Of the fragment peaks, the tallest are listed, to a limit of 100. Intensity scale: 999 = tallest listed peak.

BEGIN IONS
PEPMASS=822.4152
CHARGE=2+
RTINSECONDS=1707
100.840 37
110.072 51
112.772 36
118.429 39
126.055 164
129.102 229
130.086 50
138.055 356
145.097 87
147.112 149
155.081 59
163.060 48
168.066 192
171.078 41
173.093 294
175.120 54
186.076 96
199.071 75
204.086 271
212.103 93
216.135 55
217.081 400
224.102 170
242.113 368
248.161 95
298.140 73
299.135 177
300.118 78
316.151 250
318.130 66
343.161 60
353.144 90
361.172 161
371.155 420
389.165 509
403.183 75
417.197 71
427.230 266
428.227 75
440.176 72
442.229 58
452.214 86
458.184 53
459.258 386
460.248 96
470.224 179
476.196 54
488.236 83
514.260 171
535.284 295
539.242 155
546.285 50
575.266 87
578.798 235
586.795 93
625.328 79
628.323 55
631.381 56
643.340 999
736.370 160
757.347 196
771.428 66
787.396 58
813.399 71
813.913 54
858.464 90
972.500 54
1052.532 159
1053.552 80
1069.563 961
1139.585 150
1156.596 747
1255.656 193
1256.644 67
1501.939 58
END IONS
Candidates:
#1 ATSEVSPNSKPSPNTK - 0.99
Calculated mass: 1642.8162 Da | Precursor error: -0.2 ppm | Protein: Parathyroid hormone-related protein (PTHLH, P12272) | Location: 74-89 | Species: Homo sapiens | Measured neutral mass: 1642.816 Da
Peaks accounted for: 643.340 y6, 1069.563 y10, 1156.596 y11, 389.165 b4, 371.155 b4-H2O, 217.081 internal-SE, 459.258 y4, 242.113 b3-H2O, 535.284 y10 2+, 173.093 b2, 427.230 internal-PNSK, 316.151 internal-SEV, 578.798 y11 2+, 129.102 y1-H2O, 1255.656 y12, 470.224 b5-H2O, 299.135 internal-SPN, 361.172 a4, 736.370 y14 2+, 1052.532 y10-NH3, 1139.585 y11-NH3, 147.112 y1, 248.161 y2, 212.103 internal-PN, 858.464 y8, 145.097 a2, 575.266 b6, 488.236 b5, 625.328 y6-H2O, 300.118 internal-TSE-H2O, 403.183 internal-SEVS, 199.071 internal-SE-H2O, 298.140 internal-SEV-H2O, 813.399 p-H2O 2+, 417.197 internal-TSEV, 771.428 y7, 318.130 internal-TSE, 155.081 b2-H2O, 442.229 y4-NH3, 216.135 internal-SK, 628.323 y12 2+, 972.500 y9, 813.913 p-NH3 2+, 546.285 y5, 130.086 y1-NH3

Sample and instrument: The analysed material came from Homo sapiens. Proteins were digested with trypsin. Fragmentation: HCD.